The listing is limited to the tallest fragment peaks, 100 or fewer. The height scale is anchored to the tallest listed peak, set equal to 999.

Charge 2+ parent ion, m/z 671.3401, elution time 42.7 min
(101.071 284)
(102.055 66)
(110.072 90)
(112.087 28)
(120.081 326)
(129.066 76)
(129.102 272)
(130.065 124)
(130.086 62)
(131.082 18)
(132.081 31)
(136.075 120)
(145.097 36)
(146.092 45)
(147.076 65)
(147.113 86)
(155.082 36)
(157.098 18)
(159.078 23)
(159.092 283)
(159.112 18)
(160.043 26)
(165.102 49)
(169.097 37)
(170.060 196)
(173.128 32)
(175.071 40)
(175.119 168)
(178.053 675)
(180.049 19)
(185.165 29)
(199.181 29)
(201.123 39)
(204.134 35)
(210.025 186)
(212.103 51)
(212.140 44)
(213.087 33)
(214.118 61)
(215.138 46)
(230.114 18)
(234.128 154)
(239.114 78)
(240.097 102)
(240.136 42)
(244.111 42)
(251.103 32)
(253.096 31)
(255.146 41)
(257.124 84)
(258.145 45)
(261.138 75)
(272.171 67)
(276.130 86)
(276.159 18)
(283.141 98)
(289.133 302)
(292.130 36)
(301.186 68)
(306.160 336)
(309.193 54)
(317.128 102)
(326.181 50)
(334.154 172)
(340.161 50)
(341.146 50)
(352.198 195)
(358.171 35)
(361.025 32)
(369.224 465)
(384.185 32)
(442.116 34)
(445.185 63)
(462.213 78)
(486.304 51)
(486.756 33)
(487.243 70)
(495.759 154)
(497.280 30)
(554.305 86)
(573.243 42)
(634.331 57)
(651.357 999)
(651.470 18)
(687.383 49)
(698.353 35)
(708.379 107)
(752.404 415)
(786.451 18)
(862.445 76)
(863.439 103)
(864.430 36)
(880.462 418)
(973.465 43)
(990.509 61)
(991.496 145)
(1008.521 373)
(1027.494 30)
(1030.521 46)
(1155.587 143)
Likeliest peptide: WFQQTPGQPPR, probability 0.99
Modifications: none
Formula: C62H88N18O16
Bonds covered: 10 of 10
Observed mass: 1340.666 Da
Specificity: one end was not made by the enzyme
Assigned peaks: 175.119 y1, 272.171 y2, 369.224 y3, 497.280 y4, 554.305 y5, 651.357 y6, 326.181 y6 2+, 752.404 y7, 880.462 y8, 1008.521 y9, 1155.587 y10, 334.154 b2, 462.213 b3, 255.146 y2-NH3, 352.198 y3-NH3, 634.331 y6-NH3, 862.445 y8-H2O, 863.439 y8-NH3, 990.509 y9-H2O, 991.496 y9-NH3, 495.759 y9-H2O 2+, 445.185 b3-NH3, 573.243 b4-NH3, 306.160 a2, 155.082 int(PG), 212.103 int(QT-H2O), 230.114 int(QT), 257.124 int(QQ), 283.141 int(PGQ), 340.161 int(QQT-H2O), 358.171 int(QQT), 384.185 int(QTPG), 101.071 immonium Q, 112.087 immonium R-NH3, 120.081 immonium F, 159.092 immonium W

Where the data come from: Sample source (organism): Sus scrofa domesticus. Sample details: strain: primary endometrial cells; material: extracellular vesicles from cell culture medium; medium: DMEM without fetal bovine serum. The proteins had been digested by trypsin. Spectra from Q Exactive.